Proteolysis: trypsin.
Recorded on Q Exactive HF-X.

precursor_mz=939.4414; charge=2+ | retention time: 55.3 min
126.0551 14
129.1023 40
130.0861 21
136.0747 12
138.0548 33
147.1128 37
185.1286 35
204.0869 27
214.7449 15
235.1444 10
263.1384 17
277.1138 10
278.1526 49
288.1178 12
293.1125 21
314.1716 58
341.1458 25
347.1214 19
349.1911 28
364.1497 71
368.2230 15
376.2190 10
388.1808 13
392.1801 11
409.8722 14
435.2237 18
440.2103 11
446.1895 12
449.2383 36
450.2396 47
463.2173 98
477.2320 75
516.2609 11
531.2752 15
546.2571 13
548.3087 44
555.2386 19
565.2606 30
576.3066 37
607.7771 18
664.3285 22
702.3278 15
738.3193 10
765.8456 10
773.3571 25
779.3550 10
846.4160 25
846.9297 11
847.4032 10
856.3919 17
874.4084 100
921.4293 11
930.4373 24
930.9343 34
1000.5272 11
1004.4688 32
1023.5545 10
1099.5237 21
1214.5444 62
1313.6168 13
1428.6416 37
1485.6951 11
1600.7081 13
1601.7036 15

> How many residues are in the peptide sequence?
A total of 17 residues.

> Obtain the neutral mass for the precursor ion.
M = (m/z − 1.00728) × 2 = 1876.868 Da.

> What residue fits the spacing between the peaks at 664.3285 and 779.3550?
Between the peaks lies a gap of 115.0265, matching aspartate (D), for which the residue mass is 115.0269.

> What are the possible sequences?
{"MVERGEATPQDVDTAMK": 0.99}

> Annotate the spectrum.
b8	874.4084
b9-H2O(2+)	477.2320
b11	1214.5444
y2	278.1526
y4	450.2396
y1-H2O	129.1023
y1	147.1128
b13	1428.6416
precursor-NH3(2+)	930.9343
y9	1004.4688
y5	565.2606
y3	349.1911
a8	846.4160
int PQD	341.1458
b7	773.3571
precursor-H2O(2+)	930.4373
y6	664.3285
b10	1099.5237
y1-NH3	130.0861
int PQDVD	555.2386
b11(2+)	607.7771
b8-H2O	856.3919
b15+i	1601.7036
b6	702.3278
b12	1313.6168
b15	1600.7081
int DTA	288.1178
int PQDV	440.2103
b4	516.2609
y7	779.3550

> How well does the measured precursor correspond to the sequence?
Calculated m/z 939.4402 implies an error of +1.3 ppm.

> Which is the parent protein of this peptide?
Hydroxyacyl-coenzyme A dehydrogenase, mitochondrial (DPMN_035721, A0A9D4RN86, Dreissena polymorpha), residues 228 to 244.